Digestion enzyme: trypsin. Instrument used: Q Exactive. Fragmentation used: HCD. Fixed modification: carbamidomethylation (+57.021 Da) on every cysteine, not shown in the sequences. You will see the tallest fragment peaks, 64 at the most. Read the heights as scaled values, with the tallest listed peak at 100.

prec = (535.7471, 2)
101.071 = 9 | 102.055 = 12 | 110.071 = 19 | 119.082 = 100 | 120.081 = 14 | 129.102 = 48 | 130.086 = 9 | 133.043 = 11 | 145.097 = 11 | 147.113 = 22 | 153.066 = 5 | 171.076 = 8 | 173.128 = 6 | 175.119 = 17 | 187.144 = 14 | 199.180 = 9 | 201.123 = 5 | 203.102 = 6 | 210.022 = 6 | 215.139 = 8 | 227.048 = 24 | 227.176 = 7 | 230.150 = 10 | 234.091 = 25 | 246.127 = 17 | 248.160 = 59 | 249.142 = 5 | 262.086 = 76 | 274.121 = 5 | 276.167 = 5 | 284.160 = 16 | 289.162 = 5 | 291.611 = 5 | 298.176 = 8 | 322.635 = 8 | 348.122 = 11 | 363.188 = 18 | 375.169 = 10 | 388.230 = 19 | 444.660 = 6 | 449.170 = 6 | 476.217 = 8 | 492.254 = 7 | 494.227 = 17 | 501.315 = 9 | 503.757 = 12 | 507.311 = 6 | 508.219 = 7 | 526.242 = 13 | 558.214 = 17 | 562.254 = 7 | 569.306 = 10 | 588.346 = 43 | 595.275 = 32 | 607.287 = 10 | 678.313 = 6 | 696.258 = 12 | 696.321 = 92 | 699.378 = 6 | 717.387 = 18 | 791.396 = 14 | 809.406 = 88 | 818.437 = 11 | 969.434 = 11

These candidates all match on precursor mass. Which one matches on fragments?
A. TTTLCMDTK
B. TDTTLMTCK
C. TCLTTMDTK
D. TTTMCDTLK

C fits best. b and y ion matches: 6 for A, 2 for B, 11 for C and 3 for D.

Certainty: 0.99
Fragment matches:
ion	m/z
y6	696.321
y7	809.406
b2	262.086
y2	248.160
y1-H2O	129.102
y5	595.275
a2	234.091
y1	147.113
y3	363.188
y4	494.227
CL-CO internal	246.127
y7-H2O	791.396
LT-CO internal	187.144
TMD internal	348.122
y8	969.434
imm(C(cam))	133.043
b3	375.169
y2-H2O	230.150
y1-NH3	130.086
b4	476.217
LT internal	215.139
TT internal	203.102
TTMD internal	449.170
y6-H2O	678.313
CL internal	274.121